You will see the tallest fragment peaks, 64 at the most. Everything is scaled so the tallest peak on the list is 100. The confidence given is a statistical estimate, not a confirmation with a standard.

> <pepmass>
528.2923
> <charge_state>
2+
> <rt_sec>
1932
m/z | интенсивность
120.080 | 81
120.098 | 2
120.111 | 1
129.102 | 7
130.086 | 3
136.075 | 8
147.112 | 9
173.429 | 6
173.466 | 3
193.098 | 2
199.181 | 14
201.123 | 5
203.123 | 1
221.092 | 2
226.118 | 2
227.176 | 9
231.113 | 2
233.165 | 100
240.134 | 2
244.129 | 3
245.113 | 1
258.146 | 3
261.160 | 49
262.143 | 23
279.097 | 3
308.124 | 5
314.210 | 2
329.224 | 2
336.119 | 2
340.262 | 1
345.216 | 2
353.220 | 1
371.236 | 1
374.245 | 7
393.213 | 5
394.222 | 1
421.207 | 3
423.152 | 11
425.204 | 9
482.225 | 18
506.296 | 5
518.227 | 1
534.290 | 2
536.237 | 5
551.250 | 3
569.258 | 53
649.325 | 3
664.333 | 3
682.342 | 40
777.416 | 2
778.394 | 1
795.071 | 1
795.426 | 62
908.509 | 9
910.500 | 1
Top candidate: FLLLSGYDK (high, 99%)
Modifications: none | Calculated mass: 1054.5699 Da | Mass error: +0.1 ppm | Intensity explained: 92% | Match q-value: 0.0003 | Protein: Threonine/alanine tRNA ligase second additional domain protein (HMPREF0397_2077, D5RFU2) | Organism: Fusobacterium nucleatum | Neutral mass: 1054.570 Da | Residues the ladder does not order: none
Matched peaks:
mz,ion
120.080,immonium F
129.102,y1-H2O
130.086,y1-NH3
136.075,immonium Y
147.112,y1
193.098,internal GY-CO
199.181,internal LL-CO
201.123,internal LS
221.092,internal GY
227.176,internal LL
233.165,a2
240.134,internal LSG-H2O
244.129,y2-H2O
245.113,y2-NH3
258.146,internal LSG
261.160,b2
262.143,y2
279.097,internal YD
308.124,internal SGY
314.210,internal LLS
336.119,internal GYD
340.262,internal LLL
374.245,b3
421.207,internal LSGY
423.152,internal SGYD
425.204,y3
482.225,y4
551.250,y5-H2O
569.258,y5
664.333,y6-H2O
682.342,y6
777.416,y7-H2O
778.394,y7-NH3
795.426,y7
908.509,y8

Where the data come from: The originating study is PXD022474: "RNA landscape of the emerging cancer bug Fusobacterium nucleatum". The sample derives from Fusobacterium nucleatum subsp. nucleatum ATCC 23726. The sample: strain: ATCC 23726. The protein sample was treated with trypsin for digestion. Spectra from Orbitrap Fusion, fragmentation method HCD.